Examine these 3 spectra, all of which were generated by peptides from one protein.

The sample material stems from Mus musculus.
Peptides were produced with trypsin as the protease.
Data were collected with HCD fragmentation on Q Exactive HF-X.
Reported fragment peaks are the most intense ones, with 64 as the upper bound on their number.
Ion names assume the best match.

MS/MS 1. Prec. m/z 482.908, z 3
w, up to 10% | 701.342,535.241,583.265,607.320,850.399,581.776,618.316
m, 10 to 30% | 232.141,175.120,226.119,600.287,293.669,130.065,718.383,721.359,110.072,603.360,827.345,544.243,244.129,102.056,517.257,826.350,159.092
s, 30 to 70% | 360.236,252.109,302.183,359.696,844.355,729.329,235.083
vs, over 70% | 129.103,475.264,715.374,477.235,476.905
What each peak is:
175.120 y(1) +R
232.141 y(2) +G
360.236 y(3) +K
475.264 y(4) +D
603.360 y(5) +K
302.183 y(5)++
718.383 y(6) +D
359.696 y(6)++
517.257 y(8)++ +WE
581.776 y(9)++ +E
600.287 b(4)
729.329 b(5) +E
844.355 b(6) +D
544.243 b(8)++ +KD
293.669 y(5)-NH3++
583.265 b(4)-NH3
826.350 b(6)-H2O
827.345 b(6)-NH3
535.241 b(8)-H2O++
476.905 precursor-H2O+++
477.235 precursor-NH3+++
244.129 DK internal
102.056 imm E
159.092 imm W
Shortlist: {"QREWEDKDKGR": "very strong"}

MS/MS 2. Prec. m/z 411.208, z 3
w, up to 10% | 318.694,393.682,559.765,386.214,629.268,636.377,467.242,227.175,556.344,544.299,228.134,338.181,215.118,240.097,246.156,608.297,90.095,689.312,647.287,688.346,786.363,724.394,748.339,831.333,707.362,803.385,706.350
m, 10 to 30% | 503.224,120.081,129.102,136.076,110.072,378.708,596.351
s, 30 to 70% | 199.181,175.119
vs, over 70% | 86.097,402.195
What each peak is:
175.119 y(1) +R
803.385 y(6)
402.195 y(6)++
503.224 y(8)++ +SD
559.765 y(9)++ +I
227.175 b(2) +LI
786.363 b(7)
393.682 y(6)-NH3++
199.181 a(2)
629.268 PMERD internal
86.097 imm L/I
Shortlist: {"LISDPMERDR": "very strong"}

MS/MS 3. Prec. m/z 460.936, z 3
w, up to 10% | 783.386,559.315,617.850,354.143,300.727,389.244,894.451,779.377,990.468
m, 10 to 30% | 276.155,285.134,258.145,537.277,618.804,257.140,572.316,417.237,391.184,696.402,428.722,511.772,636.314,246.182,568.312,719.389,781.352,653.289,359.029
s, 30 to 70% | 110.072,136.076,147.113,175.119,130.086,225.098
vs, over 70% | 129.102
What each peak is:
147.113 y(1) +K
246.182 y(2) +V
300.727 y(5)++ +IKI
781.352 b(6)
391.184 b(6)++
894.451 b(7) +I
511.772 b(8)++ +K
568.312 b(9)++ +I
617.850 b(10)++ +V
129.102 y(1)-H2O
130.086 y(1)-NH3
276.155 b(2)-H2O
559.315 b(9)-H2O++
110.072 imm H
Shortlist: {"HRDKEDIKIVK": "very strong"}

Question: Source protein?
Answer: Zinc finger CCCH domain-containing protein 13 (Zc3h13, E9Q784).